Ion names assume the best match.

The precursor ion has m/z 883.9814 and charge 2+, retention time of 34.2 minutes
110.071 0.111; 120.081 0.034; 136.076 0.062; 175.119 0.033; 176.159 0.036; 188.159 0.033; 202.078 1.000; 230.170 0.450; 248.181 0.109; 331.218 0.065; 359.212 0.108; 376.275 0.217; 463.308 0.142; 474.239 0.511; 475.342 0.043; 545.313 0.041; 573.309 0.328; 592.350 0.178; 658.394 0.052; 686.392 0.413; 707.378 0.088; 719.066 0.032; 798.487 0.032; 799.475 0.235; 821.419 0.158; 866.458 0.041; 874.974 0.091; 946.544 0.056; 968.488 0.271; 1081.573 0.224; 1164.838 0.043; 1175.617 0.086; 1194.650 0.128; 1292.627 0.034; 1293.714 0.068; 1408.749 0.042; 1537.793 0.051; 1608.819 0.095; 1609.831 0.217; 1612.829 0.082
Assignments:
* 120.08 = immonium F
* 230.17 = whole tag
* 331.22 = a1
* 359.21 = b1
* 376.28 = y1
* 463.31 = y2
* 474.24 = b2
* 545.31 = a3
* 573.31 = b3
* 592.35 = y3
* 658.39 = a4
* 686.39 = b4
* 707.38 = y4
* 799.48 = b5
* 821.42 = y5
* 874.97 = p-18^2
* 946.54 = b6
* 968.49 = y6
* 1081.57 = y7
* 1175.62 = b8
* 1194.65 = y8
* 1293.71 = y9
* 1408.75 = y10
Rank 1: (+229.16)-EDVIIFNDESK(+229.16)
Probability correct: 0.99
Mods: a TMT 6/10/11-plex tag on the N-terminus and a TMT 6/10/11-plex tag on K11; Elemental formula: C73[13C]8H129N15[15N]2O26; Calculated mass: 1765.9504 Da; Precursor error: -1.2 ppm; Share of listed intensity explained: 66%; Bond coverage: 10 of 10; Observed mass: 1765.948 Da; Order not fixed by the main ion series: none

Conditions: Source organism: Chryseobacterium sp. P567. Sample conditions: strain: WX1; material: cells; time: 24 h; medium: doxycycline degradation medium. Protein cleavage by trypsin. Acquisition details: instrument Orbitrap Exploris 480, fragmentation HCD.